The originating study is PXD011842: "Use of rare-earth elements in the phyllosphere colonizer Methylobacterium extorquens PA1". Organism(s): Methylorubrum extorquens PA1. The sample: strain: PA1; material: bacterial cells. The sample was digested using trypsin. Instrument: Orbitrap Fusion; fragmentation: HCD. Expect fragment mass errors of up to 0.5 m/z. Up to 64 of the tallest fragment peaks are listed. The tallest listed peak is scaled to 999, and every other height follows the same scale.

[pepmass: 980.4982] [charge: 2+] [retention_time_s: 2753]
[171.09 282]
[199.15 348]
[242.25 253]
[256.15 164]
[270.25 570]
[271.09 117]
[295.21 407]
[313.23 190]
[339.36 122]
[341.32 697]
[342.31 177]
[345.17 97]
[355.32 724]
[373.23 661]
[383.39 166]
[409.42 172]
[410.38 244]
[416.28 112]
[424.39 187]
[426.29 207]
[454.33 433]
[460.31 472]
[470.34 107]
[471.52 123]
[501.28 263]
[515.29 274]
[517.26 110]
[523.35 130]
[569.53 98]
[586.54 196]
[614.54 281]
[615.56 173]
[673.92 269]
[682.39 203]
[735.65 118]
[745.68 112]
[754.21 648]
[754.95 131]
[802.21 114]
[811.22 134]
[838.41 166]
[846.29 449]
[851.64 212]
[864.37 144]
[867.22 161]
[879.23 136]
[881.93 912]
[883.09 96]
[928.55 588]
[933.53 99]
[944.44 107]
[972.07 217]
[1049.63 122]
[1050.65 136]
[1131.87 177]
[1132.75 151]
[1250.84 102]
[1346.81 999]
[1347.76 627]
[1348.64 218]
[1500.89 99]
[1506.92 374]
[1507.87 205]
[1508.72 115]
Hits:
* VVAALC(cam)PAEGEQKFSPEK (0.99)
Mods: carbamidomethylation on C6; Elemental formula: C86H138N22O28S; Calculated monoisotopic mass: 1958.9772 Da; Precursor mass error: +2.4 ppm; Intensity explained: 47%; Bonds covered: 8 of 17; Species: Methylorubrum extorquens
Peaks accounted for: 199.15 = b2, 242.25 = a3, 270.25 = b3, 313.23 = a4, 341.32 = b4, 373.23 = y3, 426.29 = a5, 454.33 = b5, 460.31 = y4, 614.54 = b6, 673.92 = y12²⁺, 754.21 = y13²⁺, 846.29 = y15²⁺, 1049.63 = y9, 1346.81 = y12, 1347.76 = y12+i, 1500.89 = b14, 1506.92 = y13, 1507.87 = y13+i